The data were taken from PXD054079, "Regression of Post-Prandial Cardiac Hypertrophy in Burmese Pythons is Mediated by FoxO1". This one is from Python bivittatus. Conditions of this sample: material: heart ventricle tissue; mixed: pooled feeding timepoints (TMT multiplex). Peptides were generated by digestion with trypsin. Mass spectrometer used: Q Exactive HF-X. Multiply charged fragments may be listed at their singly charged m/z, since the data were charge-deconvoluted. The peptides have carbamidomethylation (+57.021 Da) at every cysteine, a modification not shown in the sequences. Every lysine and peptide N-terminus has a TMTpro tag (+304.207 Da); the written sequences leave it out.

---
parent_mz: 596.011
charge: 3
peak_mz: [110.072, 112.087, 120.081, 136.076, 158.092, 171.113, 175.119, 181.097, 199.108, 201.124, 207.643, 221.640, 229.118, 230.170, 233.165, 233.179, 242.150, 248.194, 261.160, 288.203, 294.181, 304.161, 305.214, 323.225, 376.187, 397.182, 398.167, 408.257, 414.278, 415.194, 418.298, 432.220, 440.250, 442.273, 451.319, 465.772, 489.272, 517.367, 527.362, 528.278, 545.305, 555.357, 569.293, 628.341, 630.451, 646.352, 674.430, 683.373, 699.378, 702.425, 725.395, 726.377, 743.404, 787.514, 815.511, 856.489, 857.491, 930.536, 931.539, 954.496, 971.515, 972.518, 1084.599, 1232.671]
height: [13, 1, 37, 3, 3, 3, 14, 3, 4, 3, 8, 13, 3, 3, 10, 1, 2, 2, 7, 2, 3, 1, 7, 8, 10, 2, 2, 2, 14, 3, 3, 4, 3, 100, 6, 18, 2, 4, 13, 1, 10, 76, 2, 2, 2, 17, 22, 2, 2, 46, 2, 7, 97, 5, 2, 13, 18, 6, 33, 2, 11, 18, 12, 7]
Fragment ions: y1 (175.119); y2 (304.161); y3 (432.220); y4 (545.305); y5 (646.352); y6 (743.404); y7 (856.489); y8 (971.515); y9 (1084.599); b1 (442.273); b1(2+) (221.640); b2 (555.357); b3 (702.425); b4 (815.511); b4(2+) (408.257); b5 (930.536); b5(2+) (465.772); y1-17 (158.092); y3-17 (415.194); y4-17 (528.278); y5-18 (628.341); y6-18 (725.395); y6-17 (726.377); y8-17 (954.496); a1 (414.278); a2 (527.362); a3 (674.430); a4 (787.514); int. PT-28 (171.113); int. PT-18 (181.097); int. PT (199.108); int. ID-28 (201.124); int. ID (229.118); int. IF-28 (233.165); int. LQ (242.150); int. IF (261.160); int. FID (376.187); int. PTLQ (440.250); int. IFID (489.272); int. PTLQE (569.293); H immonium (110.072); R-17 immonium (112.087); F immonium (120.081); intact tag (305.214)
Putative peptide: HIFIDLPTLQER
Chance of being right: 99%
Could also be: n/a
Elemental formula: C76[13C]7H133N19[15N]2O22
Share of listed intensity explained: 83%
Bonds covered: 11 of 11
Protein match: Paraplegin (SPG7, A0A9F2R0X7)
Location: 409-420
Observed mass: 1785.011 Da
Order taken from the database: none